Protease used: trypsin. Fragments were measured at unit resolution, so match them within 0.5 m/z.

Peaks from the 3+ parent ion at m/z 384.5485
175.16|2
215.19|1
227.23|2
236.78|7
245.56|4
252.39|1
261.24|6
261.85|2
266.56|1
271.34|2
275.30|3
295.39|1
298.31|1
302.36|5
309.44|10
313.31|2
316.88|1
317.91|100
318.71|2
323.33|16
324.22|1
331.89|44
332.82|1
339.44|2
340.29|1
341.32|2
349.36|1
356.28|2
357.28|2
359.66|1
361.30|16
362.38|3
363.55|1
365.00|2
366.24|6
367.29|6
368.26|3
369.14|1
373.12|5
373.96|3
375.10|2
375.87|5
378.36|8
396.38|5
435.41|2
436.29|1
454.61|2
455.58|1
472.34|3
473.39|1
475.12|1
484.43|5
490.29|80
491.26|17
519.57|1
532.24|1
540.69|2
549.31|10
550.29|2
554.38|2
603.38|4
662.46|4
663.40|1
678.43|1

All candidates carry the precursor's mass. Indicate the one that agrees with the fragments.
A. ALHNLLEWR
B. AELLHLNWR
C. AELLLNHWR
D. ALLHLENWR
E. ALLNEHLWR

Option A. b and y ions matched in the spectrum: 14 for A, 7 for B, 5 for C, 11 for D and 8 for E.

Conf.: secure
Fragment assignments:
m/z 175.16: y1
m/z 361.30: y2
m/z 490.29: y3
m/z 603.38: y4
m/z 302.36: y4++
m/z 484.43: y7++
m/z 549.31: b5
m/z 275.30: b5++
m/z 662.46: b6
m/z 331.89: b6++
m/z 396.38: b7++
m/z 472.34: y3-H2O
m/z 362.38: y2 isotope
m/z 473.39: y3-H2O isotope
m/z 491.26: y3 isotope
m/z 550.29: b5 isotope
m/z 663.40: b6 isotope